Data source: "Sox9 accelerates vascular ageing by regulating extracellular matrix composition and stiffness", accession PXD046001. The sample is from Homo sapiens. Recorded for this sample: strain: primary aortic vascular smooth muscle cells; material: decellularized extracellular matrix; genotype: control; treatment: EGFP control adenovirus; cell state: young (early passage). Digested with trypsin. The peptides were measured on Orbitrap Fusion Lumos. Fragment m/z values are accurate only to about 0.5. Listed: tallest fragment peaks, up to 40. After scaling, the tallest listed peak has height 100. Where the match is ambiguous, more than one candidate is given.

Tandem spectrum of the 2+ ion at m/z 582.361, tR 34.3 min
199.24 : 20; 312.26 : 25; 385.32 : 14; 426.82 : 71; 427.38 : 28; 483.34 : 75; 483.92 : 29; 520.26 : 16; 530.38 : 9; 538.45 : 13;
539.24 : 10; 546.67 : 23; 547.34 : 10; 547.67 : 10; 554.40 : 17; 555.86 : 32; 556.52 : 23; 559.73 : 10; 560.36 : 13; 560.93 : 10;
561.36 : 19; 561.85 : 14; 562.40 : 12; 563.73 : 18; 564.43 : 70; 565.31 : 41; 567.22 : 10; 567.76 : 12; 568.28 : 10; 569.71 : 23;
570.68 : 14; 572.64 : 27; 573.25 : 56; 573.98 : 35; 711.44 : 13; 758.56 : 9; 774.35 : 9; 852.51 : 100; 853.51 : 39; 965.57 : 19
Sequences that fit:
1. VVIRTLSTFK (favoured)
Measured neutral mass: 1162.707 Da
Ions assigned:
b2 199.24
b3 312.26
b7(2+) 385.32
y7(2+) 426.82
y8(2+) 483.34
precursor-H2O(2+) 573.25
y7 852.51
y7 M+1 853.51
y8 965.57